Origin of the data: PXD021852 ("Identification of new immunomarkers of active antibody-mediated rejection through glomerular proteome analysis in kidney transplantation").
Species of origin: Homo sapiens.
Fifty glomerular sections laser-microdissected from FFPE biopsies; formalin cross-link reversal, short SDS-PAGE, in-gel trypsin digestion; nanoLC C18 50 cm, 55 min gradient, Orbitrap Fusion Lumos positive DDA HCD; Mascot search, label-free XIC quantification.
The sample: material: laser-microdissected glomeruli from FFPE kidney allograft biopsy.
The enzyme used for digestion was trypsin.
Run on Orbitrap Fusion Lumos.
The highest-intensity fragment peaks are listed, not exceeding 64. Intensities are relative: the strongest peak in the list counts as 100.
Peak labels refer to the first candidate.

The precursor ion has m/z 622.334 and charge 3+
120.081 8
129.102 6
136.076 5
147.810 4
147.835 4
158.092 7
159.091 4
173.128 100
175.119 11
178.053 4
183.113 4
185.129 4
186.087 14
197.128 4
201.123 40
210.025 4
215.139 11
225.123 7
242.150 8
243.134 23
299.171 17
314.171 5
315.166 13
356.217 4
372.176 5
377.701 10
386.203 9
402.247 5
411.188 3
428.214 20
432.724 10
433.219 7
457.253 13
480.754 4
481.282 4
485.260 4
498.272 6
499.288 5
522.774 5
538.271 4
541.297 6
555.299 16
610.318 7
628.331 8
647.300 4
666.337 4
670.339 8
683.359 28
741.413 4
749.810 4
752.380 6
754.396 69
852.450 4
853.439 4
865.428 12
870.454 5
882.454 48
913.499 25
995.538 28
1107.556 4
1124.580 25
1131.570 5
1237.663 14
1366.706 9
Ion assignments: {"y1": 175.12, "y3": 402.25, "y4": 555.30, "y5": 683.36, "y6": 754.40, "y6^2": 377.70, "y7": 882.45, "y8": 995.54, "y8^2": 498.27, "y9": 1124.58, "y10": 1237.66, "y11": 1366.71, "b2": 201.12, "b3": 315.17, "b4": 386.20, "b5": 499.29, "b6": 628.33, "b7": 741.41, "b8": 870.45, "y1-NH3": 158.09, "y4-NH3": 538.27, "y5-NH3": 666.34, "y7-NH3": 865.43, "y7-NH3^2": 433.22, "y9-NH3": 1107.56, "b2-H2O": 183.11, "b5-H2O": 481.28, "b6-H2O": 610.32, "b8-H2O": 852.45, "a2": 173.13, "internal AL": 185.13, "internal NA": 186.09, "internal LE-CO": 215.14, "internal LE-H2O": 225.12, "internal LQ": 242.15, "internal LE": 243.13, "internal NAL": 299.17, "internal ALE": 314.17, "internal LEI": 356.22, "internal EIE": 372.18, "internal NALE": 428.21, "internal LEIE": 485.26}
Peptide candidates: {"TVNALEIELQAQH[Oxidation]NLR": 0.90}
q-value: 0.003 | Measured neutral mass: 1863.980 Da | Residues whose order the peaks leave open: T1-V2, N14-L15